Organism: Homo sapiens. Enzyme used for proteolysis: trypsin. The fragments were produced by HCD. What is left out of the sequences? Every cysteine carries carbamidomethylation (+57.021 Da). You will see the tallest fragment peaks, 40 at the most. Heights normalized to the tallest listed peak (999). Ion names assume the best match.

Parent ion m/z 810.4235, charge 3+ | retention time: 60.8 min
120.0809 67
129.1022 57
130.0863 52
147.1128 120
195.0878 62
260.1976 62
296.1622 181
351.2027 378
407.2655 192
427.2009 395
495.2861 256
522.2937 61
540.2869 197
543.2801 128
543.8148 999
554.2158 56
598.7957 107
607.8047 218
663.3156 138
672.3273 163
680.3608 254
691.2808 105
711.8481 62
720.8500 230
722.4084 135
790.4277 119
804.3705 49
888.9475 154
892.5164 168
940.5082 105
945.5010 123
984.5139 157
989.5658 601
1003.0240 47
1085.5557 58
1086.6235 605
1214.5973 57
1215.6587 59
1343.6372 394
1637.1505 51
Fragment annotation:
y1 +K	147.11
y2 +L	260.20
y3 +F	407.27
y4 +D	522.29
y6 +SL	722.41
y8 +GL	892.52
y9 +P	989.57
y9(2+)	495.29
y10 +P	1086.62
y10(2+)	543.81
y11 +E	1215.66
y16(2+)	888.95
y17(2+) +L	945.50
b3 +(-17.03)-QAL	296.16
b4 +M	427.20
b5 +L	540.29
b7 +LH	790.43
b9 +GH	984.51
b10 +T	1085.56
b10(2+)	543.28
b11 +E	1214.60
b11(2+)	607.80
b12 +E	1343.64
b12(2+)	672.33
b13(2+) +P	720.85
y1-18	129.10
y1-17	130.09
b11-18(2+)	598.80
b12-18(2+)	663.32
b13-18(2+)	711.85
internal HG	195.09
immonium F	120.08
Sequences that fit:
  (-17.03)-QALMLLHGHTEEPPGLSLDFLK: 99%
PTMs: cyclisation to pyroglutamate on the N-terminus; Molecular formula: C111H173N27O32S; Protein: 5-hydroxytryptamine receptor 2C (HTR2C, P28335); Species: Homo sapiens; Measured neutral mass: 2428.249 Da; Stretches of unproven order: Q1-L3, G8-H9, G15-L16, S17-L18